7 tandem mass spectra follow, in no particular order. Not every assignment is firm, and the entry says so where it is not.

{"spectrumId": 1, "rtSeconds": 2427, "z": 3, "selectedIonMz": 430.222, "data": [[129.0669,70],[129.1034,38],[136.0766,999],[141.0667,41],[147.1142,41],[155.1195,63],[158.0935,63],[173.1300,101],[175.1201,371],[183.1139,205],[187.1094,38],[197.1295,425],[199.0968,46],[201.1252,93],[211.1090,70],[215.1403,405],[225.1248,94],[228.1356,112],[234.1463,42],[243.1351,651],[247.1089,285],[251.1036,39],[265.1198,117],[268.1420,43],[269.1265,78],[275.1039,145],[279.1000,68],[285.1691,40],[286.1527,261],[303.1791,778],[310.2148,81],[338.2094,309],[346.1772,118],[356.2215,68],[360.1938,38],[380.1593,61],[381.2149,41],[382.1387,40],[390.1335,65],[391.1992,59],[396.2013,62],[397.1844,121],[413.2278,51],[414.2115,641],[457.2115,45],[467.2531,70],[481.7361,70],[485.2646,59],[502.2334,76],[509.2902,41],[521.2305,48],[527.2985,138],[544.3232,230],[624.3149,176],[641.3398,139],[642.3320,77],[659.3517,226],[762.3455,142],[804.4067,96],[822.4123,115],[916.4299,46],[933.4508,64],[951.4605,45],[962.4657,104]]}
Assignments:
- y(1) +R, 175.1201
- y(2) +Q, 303.1791
- y(4) +LQ, 544.3232
- y(5) +D(-18.01), 641.3398
- y(6) +Y, 804.4067
- y(7) +E, 933.4508
- b(2) +EL, 243.1351
- b(3) +L, 356.2215
- b(4) +E, 485.2646
- y(1)-NH3, 158.0935
- y(2)-H2O, 285.1691
- y(2)-NH3, 286.1527
- y(3)-H2O, 413.2278
- y(3)-NH3, 414.2115
- y(4)-NH3, 527.2985
- y(5)-NH3, 624.3149
- y(7)-NH3, 916.4299
- b(2)-H2O, 225.1248
- b(3)-H2O, 338.2094
- b(4)-H2O, 467.2531
- a(2), 215.1403
- int D(-18.01)L-CO, 183.1139
- int D(-18.01)L, 211.1090
- int EYD(-18.01), 390.1335
- int YD(-18.01)LQ, 502.2334
- imm Y, 136.0766
Plausible peptides:
* ELLEYD(-18.01)LQQR [0.70]
* ELLE(-18.01)YDLQQR [0.15]

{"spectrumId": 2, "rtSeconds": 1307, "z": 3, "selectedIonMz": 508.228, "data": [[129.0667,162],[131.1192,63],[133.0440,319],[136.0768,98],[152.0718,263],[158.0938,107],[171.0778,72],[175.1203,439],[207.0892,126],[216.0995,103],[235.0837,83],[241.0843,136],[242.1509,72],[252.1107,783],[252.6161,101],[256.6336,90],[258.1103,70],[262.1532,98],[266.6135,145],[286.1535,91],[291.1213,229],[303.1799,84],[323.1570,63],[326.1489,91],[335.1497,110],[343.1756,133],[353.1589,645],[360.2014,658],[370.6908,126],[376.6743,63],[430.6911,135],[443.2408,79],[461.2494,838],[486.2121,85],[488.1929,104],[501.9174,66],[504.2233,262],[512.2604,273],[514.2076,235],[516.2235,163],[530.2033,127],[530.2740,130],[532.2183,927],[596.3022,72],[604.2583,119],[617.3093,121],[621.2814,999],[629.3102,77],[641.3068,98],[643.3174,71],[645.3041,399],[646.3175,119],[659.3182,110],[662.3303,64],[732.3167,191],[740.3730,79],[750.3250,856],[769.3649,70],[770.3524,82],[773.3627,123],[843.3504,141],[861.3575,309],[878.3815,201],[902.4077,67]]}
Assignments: no ion series assigned
Plausible peptides: no confident match

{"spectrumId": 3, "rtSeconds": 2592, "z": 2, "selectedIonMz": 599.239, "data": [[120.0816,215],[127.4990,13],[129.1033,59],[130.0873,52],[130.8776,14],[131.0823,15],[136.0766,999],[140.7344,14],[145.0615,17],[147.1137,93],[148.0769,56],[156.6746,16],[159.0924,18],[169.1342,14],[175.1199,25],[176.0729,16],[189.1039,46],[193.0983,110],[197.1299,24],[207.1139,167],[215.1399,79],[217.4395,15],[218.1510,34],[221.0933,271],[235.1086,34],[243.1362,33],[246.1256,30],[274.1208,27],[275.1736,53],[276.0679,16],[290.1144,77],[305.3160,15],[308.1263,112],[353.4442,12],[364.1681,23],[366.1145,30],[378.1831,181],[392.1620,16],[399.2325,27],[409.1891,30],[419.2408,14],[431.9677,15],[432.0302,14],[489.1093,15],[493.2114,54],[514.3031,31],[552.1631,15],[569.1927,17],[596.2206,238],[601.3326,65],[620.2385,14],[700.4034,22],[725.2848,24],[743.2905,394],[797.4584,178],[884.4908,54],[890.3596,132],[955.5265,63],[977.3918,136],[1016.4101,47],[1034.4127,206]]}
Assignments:
- y(1) +K, 147.1137
- y(2) +A, 218.1510
- y(3) +G, 275.1736
- y(4) +C, 378.1831
- y(5) +D, 493.2114
- y(6) +C, 596.2206
- y(7) +F, 743.2905
- y(8) +F, 890.3596
- y(9) +S, 977.3918
- y(10) +G, 1034.4127
- b(2) +YG, 221.0933
- b(3) +S, 308.1263
- y(1)-H2O, 129.1033
- y(1)-NH3, 130.0873
- y(7)-H2O, 725.2848
- y(10)-H2O, 1016.4101
- b(3)-H2O, 290.1144
- a(2), 193.0983
- int GS, 145.0615
- int SF-CO, 207.1139
- int SF, 235.1086
- int DCG, 276.0679
- int FCD, 366.1145
- imm F, 120.0816
- imm Y, 136.0766
Plausible peptides:
* YGSFFCDCGAK [0.99]

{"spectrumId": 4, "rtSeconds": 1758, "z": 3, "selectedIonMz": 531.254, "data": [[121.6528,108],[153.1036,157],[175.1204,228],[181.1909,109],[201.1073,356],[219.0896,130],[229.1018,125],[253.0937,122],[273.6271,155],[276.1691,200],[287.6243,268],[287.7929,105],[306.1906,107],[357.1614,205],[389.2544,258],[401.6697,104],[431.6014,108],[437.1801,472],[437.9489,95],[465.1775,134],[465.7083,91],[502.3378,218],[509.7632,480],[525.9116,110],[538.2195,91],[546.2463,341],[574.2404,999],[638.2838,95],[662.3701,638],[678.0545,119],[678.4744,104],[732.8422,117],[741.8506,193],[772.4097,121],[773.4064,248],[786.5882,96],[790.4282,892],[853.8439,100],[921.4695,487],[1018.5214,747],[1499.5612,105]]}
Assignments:
- y(1) +R, 175.1204
- y(2) +T, 276.1691
- y(3) +L, 389.2544
- y(4) +I, 502.3378
- y(5) +C(+57.02), 662.3701
- y(6) +Q, 790.4282
- y(7) +M, 921.4695
- y(8) +P, 1018.5214
- y(8)²⁺, 509.7632
- b(4), 437.1801
- b(5) +H, 574.2404
- b(5)²⁺, 287.6243
- b(7)²⁺ +PM, 401.6697
- y(6)-H2O, 772.4097
- y(6)-NH3, 773.4064
- a(5), 546.2463
- int PM-CO, 201.1073
- int PM, 229.1018
- int DH, 253.0937
- int PMQ, 357.1614
Plausible peptides:
* HTT(-18.01)DHPMQC(+57.02)ILTR [0.35]
* HT(-18.01)TDHPMQC(+57.02)ILTR [0.35]
* HTTD(-18.01)HPMQC(+57.02)ILTR [0.20]

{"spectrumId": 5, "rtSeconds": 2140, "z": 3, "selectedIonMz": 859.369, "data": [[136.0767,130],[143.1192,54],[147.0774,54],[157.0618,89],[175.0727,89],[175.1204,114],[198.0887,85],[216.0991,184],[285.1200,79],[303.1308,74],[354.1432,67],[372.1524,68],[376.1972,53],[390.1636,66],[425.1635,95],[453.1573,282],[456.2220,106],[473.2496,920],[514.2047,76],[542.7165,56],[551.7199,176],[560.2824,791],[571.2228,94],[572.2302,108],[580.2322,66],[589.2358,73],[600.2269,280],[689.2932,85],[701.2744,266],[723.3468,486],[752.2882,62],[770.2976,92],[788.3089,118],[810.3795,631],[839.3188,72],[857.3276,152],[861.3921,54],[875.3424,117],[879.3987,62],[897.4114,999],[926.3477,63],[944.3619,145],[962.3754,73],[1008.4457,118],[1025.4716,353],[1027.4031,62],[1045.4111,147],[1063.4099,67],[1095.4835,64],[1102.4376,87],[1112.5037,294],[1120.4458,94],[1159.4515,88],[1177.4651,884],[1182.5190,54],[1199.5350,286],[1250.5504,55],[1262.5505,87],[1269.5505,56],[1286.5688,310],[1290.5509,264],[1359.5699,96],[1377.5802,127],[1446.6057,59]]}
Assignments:
- y(1) +R, 175.1204
- y(3) +SN, 376.1972
- y(4) +P, 473.2496
- y(5) +S, 560.2824
- y(6) +Y, 723.3468
- y(7) +S, 810.3795
- y(8) +S, 897.4114
- y(9) +Q, 1025.4716
- y(10) +S, 1112.5037
- y(11) +S, 1199.5350
- y(12) +S, 1286.5688
- b(4), 453.1573
- b(5) +F, 600.2269
- b(6) +T, 701.2744
- b(7) +S, 788.3089
- b(8) +S, 875.3424
- b(9) +S, 962.3754
- b(11) +TG, 1120.4458
- b(12) +G, 1177.4651
- b(12)²⁺, 589.2358
- b(13) +L, 1290.5509
- b(14) +S, 1377.5802
- b(14)²⁺, 689.2932
- y(4)-NH3, 456.2220
- y(8)-H2O, 879.3987
- y(9)-NH3, 1008.4457
- y(10)-NH3, 1095.4835
- y(11)-NH3, 1182.5190
- y(12)-NH3, 1269.5505
- b(7)-H2O, 770.2976
- b(8)-H2O, 857.3276
- b(9)-H2O, 944.3619
- b(10)-H2O, 1045.4111
- b(11)-H2O, 1102.4376
- b(11)-H2O²⁺, 551.7199
- b(12)-H2O, 1159.4515
- b(12)-H2O²⁺, 580.2322
- b(14)-H2O, 1359.5699
- b(15)-H2O, 1446.6057
- a(2), 157.0618
- a(4), 425.1635
- a(5), 572.2302
- a(13), 1262.5505
- int SS-CO, 147.0774
- int SS, 175.0727
- int SQ-H2O, 198.0887
- int SQ, 216.0991
- int SSQ-H2O, 285.1200
- int SSQ, 303.1308
- int SSSQ, 390.1636
- imm Y, 136.0767
Plausible peptides:
* SN(-17.03)MHFTSSSTGGLSSSQSSYSPSNR [0.70]

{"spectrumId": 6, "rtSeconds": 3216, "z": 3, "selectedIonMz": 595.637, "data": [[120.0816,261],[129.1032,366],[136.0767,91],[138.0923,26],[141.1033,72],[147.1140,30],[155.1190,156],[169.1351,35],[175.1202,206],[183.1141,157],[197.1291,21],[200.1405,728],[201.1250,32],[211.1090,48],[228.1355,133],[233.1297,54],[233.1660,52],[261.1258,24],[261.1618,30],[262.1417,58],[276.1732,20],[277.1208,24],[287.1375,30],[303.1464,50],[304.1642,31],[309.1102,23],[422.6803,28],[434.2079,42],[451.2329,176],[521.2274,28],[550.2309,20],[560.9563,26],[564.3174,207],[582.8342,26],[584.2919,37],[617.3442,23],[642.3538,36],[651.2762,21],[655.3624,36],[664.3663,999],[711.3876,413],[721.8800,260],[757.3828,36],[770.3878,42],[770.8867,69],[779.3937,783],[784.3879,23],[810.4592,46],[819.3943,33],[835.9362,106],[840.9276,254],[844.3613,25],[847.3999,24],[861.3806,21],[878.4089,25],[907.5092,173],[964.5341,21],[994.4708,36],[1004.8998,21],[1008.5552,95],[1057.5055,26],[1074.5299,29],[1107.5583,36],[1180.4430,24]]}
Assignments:
- y(1) +R, 175.1202
- y(2) +E, 304.1642
- y(3) +F, 451.2329
- y(4) +I, 564.3174
- y(5) +F, 711.3876
- y(6) +V, 810.4592
- y(7) +P, 907.5092
- y(8) +T, 1008.5552
- y(9)²⁺ +R, 582.8342
- y(10)²⁺ +Y, 664.3663
- y(11)²⁺ +D, 721.8800
- y(12)²⁺ +D, 779.3937
- y(13)²⁺ +L, 835.9362
- b(2) +NL, 228.1355
- b(7), 878.4089
- b(9) +PV, 1074.5299
- y(2)-NH3, 287.1375
- y(3)-NH3, 434.2079
- y(10)-H2O²⁺, 655.3624
- y(12)-H2O²⁺, 770.3878
- y(12)-NH3²⁺, 770.8867
- b(2)-NH3, 211.1090
- b(7)-NH3, 861.3806
- b(9)-NH3, 1057.5055
- a(2), 200.1405
- int PV-CO, 169.1351
- int PV, 197.1291
- int FI-CO, 233.1660
- int FI, 261.1618
- int FE, 277.1208
- int DDYR, 550.2309
- imm F, 120.0816
- imm Y, 136.0767
Plausible peptides:
* NLDDYRTPVFIFER [0.99]

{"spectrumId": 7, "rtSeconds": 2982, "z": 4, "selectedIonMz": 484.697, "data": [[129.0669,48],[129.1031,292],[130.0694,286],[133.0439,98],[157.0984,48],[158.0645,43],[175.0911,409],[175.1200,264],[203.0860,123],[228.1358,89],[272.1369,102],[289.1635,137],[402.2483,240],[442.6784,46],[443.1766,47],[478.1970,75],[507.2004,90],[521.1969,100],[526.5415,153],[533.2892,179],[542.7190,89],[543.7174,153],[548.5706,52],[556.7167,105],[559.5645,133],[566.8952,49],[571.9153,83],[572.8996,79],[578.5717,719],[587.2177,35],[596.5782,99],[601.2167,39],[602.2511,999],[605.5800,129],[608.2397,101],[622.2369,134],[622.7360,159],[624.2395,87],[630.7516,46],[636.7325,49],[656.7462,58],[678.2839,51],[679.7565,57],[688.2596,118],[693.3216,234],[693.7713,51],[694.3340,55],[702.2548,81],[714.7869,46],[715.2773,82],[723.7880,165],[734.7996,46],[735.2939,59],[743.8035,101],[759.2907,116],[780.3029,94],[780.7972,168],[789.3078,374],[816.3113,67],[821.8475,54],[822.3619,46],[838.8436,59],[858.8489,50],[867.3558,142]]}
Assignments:
- y(1) +R, 175.1200
- y(2) +N, 289.1635
- y(3) +L, 402.2483
- y(4) +M, 533.2892
- y(5) +C(+57.02), 693.3216
- y(10)²⁺, 624.2395
- y(12)²⁺ +AQ, 723.7880
- y(13)²⁺ +M, 789.3078
- y(14)²⁺ +V, 838.8436
- y(15)²⁺ +G, 867.3558
- b(2) +MA, 203.0860
- y(2)-NH3, 272.1369
- y(7)-H2O²⁺, 478.1970
- y(8)-NH3²⁺, 507.2004
- y(11)-NH3²⁺, 679.7565
- y(12)-H2O²⁺, 714.7869
- y(12)-NH3²⁺, 715.2773
- y(13)-H2O²⁺, 780.3029
- y(13)-NH3²⁺, 780.7972
- y(15)-NH3²⁺, 858.8489
- a(2), 175.0911
- int AGV, 228.1358
- imm C(cam), 133.0439
Plausible peptides:
* MAGVMAQC(+57.02)GGLEC(+57.02)MLNR and a calcium ion in place of two protons (+37.947 Da), position not fixed by the fragments [0.90]

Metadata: Digestion was done with trypsin. MS2 spectra: HCD, acquired on Orbitrap Exploris 480.